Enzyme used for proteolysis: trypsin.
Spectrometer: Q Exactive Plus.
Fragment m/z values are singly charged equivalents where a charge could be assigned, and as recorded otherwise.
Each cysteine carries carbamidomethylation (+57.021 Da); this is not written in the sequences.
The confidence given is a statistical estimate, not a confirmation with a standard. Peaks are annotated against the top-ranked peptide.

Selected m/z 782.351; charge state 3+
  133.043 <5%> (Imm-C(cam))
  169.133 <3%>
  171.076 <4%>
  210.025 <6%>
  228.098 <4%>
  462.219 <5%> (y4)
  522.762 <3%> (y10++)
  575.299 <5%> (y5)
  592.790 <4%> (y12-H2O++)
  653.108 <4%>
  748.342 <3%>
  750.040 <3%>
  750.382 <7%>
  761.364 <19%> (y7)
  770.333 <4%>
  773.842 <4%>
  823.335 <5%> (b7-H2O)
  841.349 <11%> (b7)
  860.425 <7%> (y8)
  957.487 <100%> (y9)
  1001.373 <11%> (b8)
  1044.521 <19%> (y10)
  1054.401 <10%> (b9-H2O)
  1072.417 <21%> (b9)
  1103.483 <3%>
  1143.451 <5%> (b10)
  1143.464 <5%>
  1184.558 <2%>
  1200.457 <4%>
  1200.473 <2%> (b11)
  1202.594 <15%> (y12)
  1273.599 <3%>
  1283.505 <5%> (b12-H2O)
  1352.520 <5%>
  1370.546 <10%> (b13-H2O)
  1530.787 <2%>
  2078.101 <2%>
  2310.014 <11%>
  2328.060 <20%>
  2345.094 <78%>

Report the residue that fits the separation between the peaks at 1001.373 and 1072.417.
The residue mass of alanine (A) is 71.037, which matches the gap of 71.044.

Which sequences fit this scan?
EMEHNTVCAAGTSPVGEIGEEK
Confidence: 99%
Alternatives: none close

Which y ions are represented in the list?
y4, y5, y7, y8, y9, y10 and y12.